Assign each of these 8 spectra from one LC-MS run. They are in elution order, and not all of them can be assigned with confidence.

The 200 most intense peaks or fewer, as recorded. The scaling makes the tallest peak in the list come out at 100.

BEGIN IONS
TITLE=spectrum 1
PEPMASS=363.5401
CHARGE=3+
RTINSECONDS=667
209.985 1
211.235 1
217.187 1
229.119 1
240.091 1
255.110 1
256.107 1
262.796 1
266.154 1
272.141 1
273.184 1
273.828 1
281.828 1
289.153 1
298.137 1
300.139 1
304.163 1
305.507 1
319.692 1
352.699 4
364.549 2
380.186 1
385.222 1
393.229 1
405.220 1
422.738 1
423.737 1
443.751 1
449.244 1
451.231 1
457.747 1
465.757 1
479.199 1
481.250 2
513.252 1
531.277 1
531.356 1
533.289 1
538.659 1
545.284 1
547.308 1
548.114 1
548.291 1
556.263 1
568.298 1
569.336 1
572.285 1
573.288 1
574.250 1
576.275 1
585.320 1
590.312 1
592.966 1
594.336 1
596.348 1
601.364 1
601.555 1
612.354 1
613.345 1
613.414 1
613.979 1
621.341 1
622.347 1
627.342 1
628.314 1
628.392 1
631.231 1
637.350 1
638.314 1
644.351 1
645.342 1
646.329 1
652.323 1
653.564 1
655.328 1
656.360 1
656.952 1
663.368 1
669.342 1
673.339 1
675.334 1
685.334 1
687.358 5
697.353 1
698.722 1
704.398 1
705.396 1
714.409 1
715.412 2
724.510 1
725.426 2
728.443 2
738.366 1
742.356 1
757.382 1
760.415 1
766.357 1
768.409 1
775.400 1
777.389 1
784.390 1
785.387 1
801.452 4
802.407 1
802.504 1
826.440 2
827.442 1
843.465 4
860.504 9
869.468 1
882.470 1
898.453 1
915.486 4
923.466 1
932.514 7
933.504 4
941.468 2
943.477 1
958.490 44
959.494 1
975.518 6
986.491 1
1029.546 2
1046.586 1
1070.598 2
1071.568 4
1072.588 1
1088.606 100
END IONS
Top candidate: LDRPRFER (confidence 0.95)
Elemental formula: C47H77N17O13
Peak labels: 304.163: y2 +ER, 451.231: y3 +F, 704.398: y5 +PR, 352.699: y5 2+, 860.504: y6 +R, 975.518: y7 +D, 229.119: b2 +LD, 385.222: b3 +R, 319.692: b5 2+ +PR, 393.229: b6 2+ +F, 457.747: b7 2+ +E, 590.312: y4-NH3, 687.358: y5-NH3, 843.465: y6-NH3, 958.490: y7-NH3, 621.341: b5-NH3, 768.409: b6-NH3, 449.244: b7-NH3 2+, 1088.606: precursor, 622.347: b5-NH3 isotope, 959.494: y7-NH3 isotope

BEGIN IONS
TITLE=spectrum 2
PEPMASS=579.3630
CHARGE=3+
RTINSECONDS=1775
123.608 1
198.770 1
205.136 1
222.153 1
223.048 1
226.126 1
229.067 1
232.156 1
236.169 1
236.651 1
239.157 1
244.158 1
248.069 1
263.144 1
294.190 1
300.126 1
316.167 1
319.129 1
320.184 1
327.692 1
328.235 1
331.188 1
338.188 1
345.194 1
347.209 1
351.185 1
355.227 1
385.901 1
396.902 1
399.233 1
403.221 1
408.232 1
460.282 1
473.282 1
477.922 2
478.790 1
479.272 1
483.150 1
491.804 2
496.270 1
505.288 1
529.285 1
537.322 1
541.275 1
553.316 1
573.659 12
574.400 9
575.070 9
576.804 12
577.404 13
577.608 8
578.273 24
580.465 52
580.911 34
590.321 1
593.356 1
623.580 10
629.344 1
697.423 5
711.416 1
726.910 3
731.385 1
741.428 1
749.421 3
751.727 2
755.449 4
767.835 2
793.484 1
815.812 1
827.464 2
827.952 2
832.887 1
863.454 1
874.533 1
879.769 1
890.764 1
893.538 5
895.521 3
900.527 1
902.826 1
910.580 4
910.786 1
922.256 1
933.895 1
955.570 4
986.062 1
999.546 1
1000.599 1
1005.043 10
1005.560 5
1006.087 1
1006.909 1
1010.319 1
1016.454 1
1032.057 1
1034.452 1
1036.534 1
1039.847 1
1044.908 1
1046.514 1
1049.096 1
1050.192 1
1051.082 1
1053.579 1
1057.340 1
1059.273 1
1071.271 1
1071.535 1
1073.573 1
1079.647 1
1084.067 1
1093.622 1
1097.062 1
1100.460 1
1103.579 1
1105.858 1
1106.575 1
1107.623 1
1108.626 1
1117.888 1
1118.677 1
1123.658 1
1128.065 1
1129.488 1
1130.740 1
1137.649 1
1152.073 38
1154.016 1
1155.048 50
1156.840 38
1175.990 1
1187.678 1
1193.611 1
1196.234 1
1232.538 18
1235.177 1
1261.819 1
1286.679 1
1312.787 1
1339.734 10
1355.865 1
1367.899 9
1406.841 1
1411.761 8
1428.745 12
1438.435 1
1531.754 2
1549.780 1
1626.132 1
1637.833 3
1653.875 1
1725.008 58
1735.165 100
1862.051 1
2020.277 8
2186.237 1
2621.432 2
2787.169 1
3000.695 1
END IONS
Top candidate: not identified

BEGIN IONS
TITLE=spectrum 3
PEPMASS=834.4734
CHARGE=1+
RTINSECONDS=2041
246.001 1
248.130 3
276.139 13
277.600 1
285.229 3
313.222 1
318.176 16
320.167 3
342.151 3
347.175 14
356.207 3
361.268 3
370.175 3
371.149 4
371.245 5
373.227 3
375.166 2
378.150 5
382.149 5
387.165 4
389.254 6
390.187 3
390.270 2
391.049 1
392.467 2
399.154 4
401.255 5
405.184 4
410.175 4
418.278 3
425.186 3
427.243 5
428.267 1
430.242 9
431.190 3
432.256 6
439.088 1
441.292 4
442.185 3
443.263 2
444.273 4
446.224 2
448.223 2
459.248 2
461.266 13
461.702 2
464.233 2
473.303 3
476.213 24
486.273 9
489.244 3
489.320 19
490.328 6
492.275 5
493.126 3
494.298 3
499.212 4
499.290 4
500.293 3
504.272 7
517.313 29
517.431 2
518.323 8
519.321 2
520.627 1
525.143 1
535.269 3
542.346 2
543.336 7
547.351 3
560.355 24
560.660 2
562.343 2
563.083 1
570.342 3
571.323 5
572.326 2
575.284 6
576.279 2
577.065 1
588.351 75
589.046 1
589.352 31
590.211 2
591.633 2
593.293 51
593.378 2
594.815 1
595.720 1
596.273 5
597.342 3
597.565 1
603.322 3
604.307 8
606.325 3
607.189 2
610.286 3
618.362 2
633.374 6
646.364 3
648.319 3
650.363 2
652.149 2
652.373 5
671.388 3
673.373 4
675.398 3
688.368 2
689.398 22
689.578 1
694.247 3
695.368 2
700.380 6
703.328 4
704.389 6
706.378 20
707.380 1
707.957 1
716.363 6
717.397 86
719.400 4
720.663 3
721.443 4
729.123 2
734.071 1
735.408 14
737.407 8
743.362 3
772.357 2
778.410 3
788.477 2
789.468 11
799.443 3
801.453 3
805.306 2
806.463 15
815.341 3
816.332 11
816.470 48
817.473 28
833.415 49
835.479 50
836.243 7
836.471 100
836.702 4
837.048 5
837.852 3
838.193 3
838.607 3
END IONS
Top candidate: KLFGAAEV (confidence 0.95)
Elemental formula: C39H63N9O11
From protein: Spectrin alpha chain, non-erythrocytic 1 (SPTAN1, Q13813)
Location: 250-257
Peak labels: 446.224: y5, 593.293: y6 +F, 706.378: y7 +L, 389.254: b3 +KLF, 517.313: b5 +GA, 588.351: b6 +A, 717.397: b7 +E, 575.284: y6-H2O, 688.368: y7-H2O, 428.267: b4-H2O, 570.342: b6-H2O, 571.323: b6-NH3, 489.320: a5, 560.355: a6, 689.398: a7, 816.470: precursor-H2O, 276.139: int(FGA), 318.176: int(LFG), 347.175: int(FGAA), 490.328: a5 isotope, 518.323: b5 isotope, 519.321: b5 2nd isotope, 572.326: b6-NH3 isotope, 576.279: y6-H2O isotope, 589.352: b6 isotope, 707.380: y7 isotope, 817.473: precursor-H2O isotope

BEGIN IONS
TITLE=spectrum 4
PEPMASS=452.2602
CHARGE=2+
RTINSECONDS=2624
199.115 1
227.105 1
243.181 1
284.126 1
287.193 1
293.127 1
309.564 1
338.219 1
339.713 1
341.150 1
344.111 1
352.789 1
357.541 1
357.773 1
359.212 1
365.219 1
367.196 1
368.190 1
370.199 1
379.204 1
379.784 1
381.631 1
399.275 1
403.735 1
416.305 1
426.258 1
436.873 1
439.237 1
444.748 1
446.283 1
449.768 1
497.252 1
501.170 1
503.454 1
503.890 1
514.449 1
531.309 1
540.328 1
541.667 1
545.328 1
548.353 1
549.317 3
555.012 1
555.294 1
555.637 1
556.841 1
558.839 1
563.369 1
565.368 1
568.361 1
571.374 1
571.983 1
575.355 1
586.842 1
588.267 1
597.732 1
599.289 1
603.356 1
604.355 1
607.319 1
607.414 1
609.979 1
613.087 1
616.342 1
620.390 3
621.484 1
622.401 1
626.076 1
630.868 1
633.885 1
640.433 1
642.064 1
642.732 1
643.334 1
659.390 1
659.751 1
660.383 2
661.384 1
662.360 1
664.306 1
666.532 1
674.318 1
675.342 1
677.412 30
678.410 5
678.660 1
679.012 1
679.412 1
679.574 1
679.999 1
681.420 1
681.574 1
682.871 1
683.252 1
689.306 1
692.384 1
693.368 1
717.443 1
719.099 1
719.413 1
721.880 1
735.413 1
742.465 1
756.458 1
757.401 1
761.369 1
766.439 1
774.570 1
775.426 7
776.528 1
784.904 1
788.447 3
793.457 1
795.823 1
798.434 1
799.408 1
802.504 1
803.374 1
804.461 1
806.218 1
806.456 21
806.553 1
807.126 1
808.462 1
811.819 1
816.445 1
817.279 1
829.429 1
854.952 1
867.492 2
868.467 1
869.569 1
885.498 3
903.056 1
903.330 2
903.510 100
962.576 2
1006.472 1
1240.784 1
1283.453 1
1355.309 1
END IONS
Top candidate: PEGGFLRK (confidence 0.98)
Elemental formula: C41H66N12O11
From protein: Acyl-CoA:lysophosphatidylglycerol acyltransferase 1 (LPGAT1, Q92604)
Location: 183-190
Peak labels: 416.305: y3 +LRK, 563.369: y4 +F, 620.390: y5 +G, 677.412: y6 +G, 806.456: y7 +E, 403.735: y7 2+, 227.105: b2 +PE, 284.126: b3 +G, 341.150: b4 +G, 757.401: b7 +FLR, 379.204: b7 2+, 399.275: y3-NH3, 603.356: y5-NH3, 660.383: y6-NH3, 788.447: y7-H2O, 370.199: b7-H2O 2+, 199.115: a2, 903.510: precursor, 604.355: y5-NH3 isotope, 661.384: y6-NH3 isotope, 678.410: y6 isotope, 679.412: y6 2nd isotope

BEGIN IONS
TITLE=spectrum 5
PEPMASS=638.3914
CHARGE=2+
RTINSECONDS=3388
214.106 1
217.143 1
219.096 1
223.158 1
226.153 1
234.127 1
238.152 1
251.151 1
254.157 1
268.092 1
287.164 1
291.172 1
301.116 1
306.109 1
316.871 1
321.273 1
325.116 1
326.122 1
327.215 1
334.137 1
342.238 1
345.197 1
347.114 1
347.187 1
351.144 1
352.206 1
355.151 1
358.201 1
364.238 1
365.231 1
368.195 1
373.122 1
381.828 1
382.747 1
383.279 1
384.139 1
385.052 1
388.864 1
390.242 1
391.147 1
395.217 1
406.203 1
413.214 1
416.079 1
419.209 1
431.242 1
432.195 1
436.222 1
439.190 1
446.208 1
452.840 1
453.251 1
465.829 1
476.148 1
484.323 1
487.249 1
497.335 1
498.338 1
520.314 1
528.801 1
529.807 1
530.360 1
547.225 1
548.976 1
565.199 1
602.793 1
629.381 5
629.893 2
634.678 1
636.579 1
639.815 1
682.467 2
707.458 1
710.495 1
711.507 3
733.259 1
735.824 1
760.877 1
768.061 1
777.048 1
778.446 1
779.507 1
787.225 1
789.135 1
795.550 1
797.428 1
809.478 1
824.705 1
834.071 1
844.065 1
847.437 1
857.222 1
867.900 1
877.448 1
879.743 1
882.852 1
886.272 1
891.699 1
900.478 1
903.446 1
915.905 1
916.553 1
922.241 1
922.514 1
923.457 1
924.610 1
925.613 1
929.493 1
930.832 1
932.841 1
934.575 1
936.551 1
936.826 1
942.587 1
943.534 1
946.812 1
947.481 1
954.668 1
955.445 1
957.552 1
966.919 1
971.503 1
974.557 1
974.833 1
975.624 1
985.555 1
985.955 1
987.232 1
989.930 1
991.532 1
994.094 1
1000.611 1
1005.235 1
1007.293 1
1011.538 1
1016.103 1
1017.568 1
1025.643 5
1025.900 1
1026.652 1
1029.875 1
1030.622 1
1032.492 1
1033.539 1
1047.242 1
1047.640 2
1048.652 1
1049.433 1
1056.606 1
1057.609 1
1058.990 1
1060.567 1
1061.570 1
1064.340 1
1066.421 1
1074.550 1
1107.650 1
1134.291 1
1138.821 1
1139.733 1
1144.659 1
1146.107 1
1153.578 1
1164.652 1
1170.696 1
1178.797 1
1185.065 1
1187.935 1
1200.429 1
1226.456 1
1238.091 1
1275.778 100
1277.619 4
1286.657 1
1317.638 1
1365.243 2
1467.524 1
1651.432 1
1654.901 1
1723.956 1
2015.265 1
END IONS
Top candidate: HLTELALRLPL (confidence 0.85)
Elemental formula: C59H102N16O15
From protein: VPS35 endosomal protein-sorting factor-like (VPS35L, Q7Z3J2)
Location: 949-959
Peak labels: 342.238: y3 +LPL, 682.467: y6 +ALR, 795.550: y7 +L, 924.610: y8 +E, 1025.643: y9 +T, 251.151: b2 +HL, 352.206: b3 +T, 778.446: b7, 934.575: b8 +R, 1047.640: b9 +L, 1144.659: b10 +P, 916.553: b8-H2O, 1030.622: b9-NH3, 223.158: a2, 629.381: precursor-H2O 2+, 629.893: precursor-NH3 2+, 1275.778: precursor, 925.613: y8 isotope, 1026.652: y9 isotope, 1048.652: b9 isotope

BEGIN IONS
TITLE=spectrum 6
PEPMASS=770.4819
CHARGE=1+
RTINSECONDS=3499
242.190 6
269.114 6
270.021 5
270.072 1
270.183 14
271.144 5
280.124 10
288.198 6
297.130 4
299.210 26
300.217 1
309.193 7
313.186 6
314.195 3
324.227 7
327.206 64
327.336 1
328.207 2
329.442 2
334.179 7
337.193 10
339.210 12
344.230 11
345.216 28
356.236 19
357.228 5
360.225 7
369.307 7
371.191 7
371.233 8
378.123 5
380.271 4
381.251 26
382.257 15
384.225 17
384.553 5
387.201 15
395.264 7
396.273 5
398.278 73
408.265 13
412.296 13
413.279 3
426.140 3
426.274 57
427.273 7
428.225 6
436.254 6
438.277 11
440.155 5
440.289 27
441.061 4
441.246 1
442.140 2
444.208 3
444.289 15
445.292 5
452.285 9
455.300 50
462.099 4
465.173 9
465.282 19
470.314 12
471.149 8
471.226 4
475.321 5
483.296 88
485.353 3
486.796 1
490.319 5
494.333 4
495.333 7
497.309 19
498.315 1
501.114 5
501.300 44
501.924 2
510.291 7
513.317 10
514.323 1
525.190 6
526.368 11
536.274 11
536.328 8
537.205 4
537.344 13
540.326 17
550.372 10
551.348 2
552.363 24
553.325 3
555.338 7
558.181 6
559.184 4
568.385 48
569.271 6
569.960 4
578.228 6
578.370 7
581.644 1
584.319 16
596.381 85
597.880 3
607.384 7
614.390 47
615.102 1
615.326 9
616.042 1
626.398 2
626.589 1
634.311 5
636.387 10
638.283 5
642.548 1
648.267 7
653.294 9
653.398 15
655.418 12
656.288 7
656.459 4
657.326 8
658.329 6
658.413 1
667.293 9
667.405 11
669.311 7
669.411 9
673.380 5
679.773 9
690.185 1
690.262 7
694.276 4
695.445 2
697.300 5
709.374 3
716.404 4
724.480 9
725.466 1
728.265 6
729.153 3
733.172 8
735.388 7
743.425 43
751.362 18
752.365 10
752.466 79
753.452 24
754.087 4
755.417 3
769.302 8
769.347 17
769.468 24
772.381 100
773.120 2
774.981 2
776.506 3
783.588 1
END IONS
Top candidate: GVLGVGLGV (confidence 0.95)
Elemental formula: C35H63N9O10
From protein: Protein spinster homolog 1 (SPNS1, Q9H2V7)
Location: 333-341
Peak labels: 288.198: y3 +LGV, 345.216: y4 +G, 444.289: y5 +V, 501.300: y6 +G, 614.390: y7 +L, 270.183: b3 +GVL, 327.206: b4 +G, 426.274: b5 +V, 483.296: b6 +G, 596.381: b7 +L, 653.398: b8 +G, 309.193: b4-H2O, 408.265: b5-H2O, 465.282: b6-H2O, 578.370: b7-H2O, 242.190: a3, 299.210: a4, 398.278: a5, 455.300: a6, 568.385: a7, 752.466: precursor-H2O, 753.452: precursor-NH3, 300.217: a4 isotope, 328.207: b4 isotope, 427.273: b5 isotope, 445.292: y5 isotope

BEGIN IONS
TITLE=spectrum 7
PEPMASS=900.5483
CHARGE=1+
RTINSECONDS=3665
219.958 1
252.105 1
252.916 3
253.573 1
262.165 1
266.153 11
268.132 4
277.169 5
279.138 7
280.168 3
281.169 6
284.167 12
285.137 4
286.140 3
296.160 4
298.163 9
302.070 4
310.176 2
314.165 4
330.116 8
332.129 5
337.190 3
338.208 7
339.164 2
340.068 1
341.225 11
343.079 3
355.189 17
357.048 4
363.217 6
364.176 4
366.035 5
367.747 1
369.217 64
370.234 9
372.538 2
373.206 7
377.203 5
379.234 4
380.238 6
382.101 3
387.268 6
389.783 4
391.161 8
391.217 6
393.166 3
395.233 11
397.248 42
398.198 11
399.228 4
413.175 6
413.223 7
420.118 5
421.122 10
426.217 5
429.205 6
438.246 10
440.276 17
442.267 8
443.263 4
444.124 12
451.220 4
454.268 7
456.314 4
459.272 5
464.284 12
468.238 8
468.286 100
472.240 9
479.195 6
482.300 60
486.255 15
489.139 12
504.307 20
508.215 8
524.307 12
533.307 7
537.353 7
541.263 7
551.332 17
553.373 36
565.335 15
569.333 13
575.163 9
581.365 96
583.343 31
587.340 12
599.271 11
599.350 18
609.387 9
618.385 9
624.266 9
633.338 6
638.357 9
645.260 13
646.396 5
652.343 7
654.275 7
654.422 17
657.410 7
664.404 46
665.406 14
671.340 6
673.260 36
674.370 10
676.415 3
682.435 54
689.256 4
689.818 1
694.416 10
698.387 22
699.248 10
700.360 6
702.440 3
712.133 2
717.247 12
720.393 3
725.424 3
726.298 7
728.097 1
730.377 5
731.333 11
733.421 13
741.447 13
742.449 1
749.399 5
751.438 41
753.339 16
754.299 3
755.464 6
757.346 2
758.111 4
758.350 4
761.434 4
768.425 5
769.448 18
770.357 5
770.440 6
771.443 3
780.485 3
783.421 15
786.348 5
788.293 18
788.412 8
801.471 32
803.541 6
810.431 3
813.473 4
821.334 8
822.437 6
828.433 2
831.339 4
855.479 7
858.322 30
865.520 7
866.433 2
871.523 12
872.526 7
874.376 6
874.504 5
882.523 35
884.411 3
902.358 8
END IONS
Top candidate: VPSLALTSL (confidence 0.90)
Elemental formula: C41H73N9O13
From protein: Equilibrative nucleobase transporter 1 (SLC43A3, Q8NBI5)
Location: 366-374
Peak labels: 504.307: y5, 801.471: y8 +PSL, 284.167: b3 +VPS, 397.248: b4 +L, 468.286: b5 +A, 581.365: b6 +L, 682.435: b7 +T, 769.448: b8 +S, 379.234: b4-H2O, 664.404: b7-H2O, 751.438: b8-H2O, 553.373: a6, 654.422: a7, 741.447: a8, 882.523: precursor-H2O, 369.217: int(PSLA), 373.206: int(ALTS), 482.300: int(PSLAL), 583.343: int(PSLALT), 665.406: b7-H2O isotope, 742.449: a8 isotope, 770.440: b8 isotope, 771.443: b8 2nd isotope

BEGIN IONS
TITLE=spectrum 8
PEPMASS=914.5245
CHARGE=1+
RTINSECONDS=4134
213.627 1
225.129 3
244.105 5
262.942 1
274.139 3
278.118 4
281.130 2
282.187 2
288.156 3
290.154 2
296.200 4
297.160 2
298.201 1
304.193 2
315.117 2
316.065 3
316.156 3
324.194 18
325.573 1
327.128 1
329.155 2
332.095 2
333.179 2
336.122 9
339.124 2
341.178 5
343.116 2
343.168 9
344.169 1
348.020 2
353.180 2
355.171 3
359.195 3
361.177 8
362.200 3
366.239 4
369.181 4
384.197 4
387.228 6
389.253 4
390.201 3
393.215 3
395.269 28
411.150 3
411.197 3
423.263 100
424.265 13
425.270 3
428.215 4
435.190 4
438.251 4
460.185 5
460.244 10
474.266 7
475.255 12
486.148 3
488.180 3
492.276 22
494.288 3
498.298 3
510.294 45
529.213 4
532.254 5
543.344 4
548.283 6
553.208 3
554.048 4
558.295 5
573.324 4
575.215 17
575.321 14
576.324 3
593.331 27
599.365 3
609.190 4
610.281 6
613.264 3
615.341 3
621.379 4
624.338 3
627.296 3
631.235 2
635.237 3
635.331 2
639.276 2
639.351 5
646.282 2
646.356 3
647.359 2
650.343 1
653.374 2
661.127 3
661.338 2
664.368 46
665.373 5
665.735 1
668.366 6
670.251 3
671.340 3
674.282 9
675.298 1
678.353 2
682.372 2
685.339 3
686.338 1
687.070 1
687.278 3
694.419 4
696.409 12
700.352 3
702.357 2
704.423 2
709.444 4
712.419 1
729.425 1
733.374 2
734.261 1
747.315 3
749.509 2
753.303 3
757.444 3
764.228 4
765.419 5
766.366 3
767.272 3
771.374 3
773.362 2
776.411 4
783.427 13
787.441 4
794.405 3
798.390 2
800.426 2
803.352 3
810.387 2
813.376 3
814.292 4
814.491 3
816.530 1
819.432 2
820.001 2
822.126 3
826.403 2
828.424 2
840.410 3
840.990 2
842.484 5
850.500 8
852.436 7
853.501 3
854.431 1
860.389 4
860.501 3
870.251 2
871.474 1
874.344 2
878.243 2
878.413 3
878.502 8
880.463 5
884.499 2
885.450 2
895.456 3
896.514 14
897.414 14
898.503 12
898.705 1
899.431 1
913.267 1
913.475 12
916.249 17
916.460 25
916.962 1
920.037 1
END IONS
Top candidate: (-17.03)-QVLVSTATL (confidence 0.90)
Elemental formula: C41H71N9O14
From protein: U5 small nuclear ribonucleoprotein 200 kDa helicase (SNRNP200, O75643)
Location: 807-815
Peak labels: 304.193: y3 +ATL, 492.276: y5 +ST, 704.423: y7 +LV, 324.194: b3 +(-17.03)-QVL, 423.263: b4 +V, 510.294: b5 +S, 682.372: b7 +TA, 783.427: b8 +T, 387.228: y4-H2O, 474.266: y5-H2O, 573.324: y6-H2O, 593.331: b6-H2O, 664.368: b7-H2O, 765.419: b8-H2O, 296.200: a3, 395.269: a4, 896.514: precursor-H2O, 274.139: int(TAT), 288.156: int(VST), 359.195: int(VSTA), 361.177: int(STAT), 424.265: b4 isotope, 425.270: b4 2nd isotope, 665.373: b7-H2O isotope

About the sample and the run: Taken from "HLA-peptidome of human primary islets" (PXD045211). This sample is of Homo sapiens origin. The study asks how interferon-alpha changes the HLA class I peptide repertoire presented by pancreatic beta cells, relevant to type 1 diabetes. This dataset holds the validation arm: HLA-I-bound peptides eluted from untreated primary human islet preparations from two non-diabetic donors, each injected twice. Sample details: material: pancreatic islets; clinical group: non-diabetic donor; treatment: none (untreated); extract: HLA class I-bound peptides (W6/32 immunoprecipitation). No protease digestion was performed before the peptides were measured. Spectrometer: timsTOF SCP.